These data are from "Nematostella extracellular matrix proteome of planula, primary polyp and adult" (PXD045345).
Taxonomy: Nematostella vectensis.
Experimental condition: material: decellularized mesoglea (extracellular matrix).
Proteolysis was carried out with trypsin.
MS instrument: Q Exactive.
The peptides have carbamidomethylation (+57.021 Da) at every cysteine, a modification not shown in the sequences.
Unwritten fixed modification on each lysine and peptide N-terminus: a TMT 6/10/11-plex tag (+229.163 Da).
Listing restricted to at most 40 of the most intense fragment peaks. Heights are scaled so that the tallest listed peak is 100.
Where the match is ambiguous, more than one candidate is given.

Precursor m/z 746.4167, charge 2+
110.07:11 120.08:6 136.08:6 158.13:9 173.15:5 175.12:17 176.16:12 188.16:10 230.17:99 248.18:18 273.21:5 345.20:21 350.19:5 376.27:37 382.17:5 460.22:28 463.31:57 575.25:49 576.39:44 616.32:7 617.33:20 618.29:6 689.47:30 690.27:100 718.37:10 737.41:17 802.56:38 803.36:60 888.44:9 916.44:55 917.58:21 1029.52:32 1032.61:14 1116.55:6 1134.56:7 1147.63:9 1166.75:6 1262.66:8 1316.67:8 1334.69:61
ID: DDDDIIISK (almost certain)
Modified residues: only the fixed ones; Calculated mass: 1490.8234 Da; Error: -3.0 ppm; Bonds covered: 8 of 8; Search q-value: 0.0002; From protein: Arp2/3 complex 34 kDa subunit (NEMVEDRAFT_v1g241492, A7RY65); Order not fixed by the main ion series: none
Labelled peaks:
110.07 11 ?
120.08 6 ?
136.08 6 ?
158.13 9 ?
173.15 5 ?
175.12 17 ?
176.16 12 ?
188.16 10 ?
230.17 99 intact tag
248.18 18 ?
273.21 5 ?
345.20 21 b1
350.19 5 ?
376.27 37 y1
382.17 5 ?
460.22 28 b2
463.31 57 y2
575.25 49 b3
576.39 44 y3
616.32 7 ?
617.33 20 ?
618.29 6 ?
689.47 30 y4
690.27 100 b4
718.37 10 ?
737.41 17 precursor-H2O^2+
802.56 38 y5
803.36 60 b5
888.44 9 a6
916.44 55 b6
917.58 21 y6
1029.52 32 b7
1032.61 14 y7
1116.55 6 b8
1134.56 7 ?
1147.63 9 y8
1166.75 6 ?
1262.66 8 ?
1316.67 8 ?
1334.69 61 ?